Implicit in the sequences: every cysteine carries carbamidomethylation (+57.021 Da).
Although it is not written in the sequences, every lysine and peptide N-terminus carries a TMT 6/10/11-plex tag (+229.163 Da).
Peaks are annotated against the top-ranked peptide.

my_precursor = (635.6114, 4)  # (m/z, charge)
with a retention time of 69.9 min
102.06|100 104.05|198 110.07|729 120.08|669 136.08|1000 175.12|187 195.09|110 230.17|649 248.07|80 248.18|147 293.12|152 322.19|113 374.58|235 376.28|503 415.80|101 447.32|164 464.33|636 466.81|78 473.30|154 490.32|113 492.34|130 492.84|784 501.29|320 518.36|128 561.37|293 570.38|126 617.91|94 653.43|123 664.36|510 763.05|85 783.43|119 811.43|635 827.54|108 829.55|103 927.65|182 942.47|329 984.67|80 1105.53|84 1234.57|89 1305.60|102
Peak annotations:
- 376.28: y1
- 415.80: y3++
- 927.65: y4
- 464.33: y4++
- 984.67: y5
- 492.84: y5++
- 561.37: y6++
- 374.58: y6+++
- 617.91: y7++
- 653.43: y8++
- 501.29: b3
- 664.36: b4
- 811.43: b5
- 942.47: b6
- 1105.53: b7
- 1234.57: b8
- 473.30: a3
- 783.43: a5
- 195.09: HG internal
- 293.12: YE internal
- 322.19: ALH internal
- 102.06: imm(E)
- 104.05: imm(M)
- 110.07: imm(H)
- 120.08: imm(F)
- 136.08: imm(Y)
- 230.17: tag ion
Proposed sequence: DGVYFMYEALHGPPKK 0.99
Elemental formula: C111[13C]12H186N23[15N]3O29S; Precursor mass error: +9.9 ppm; Cleavages seen: 12 of 15; Residues whose order the peaks leave open: D1-V3, P14-K15

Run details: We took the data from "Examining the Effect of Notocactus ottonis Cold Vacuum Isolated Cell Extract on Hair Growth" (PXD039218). Sample details: organism: Mus musculus; material: skin; treatment: vehicle (propylene glycol, ethanol, water); time: 1 week; fraction: 4. Enzyme: trypsin. Instrument used: Q Exactive. Fragmentation used: HCD.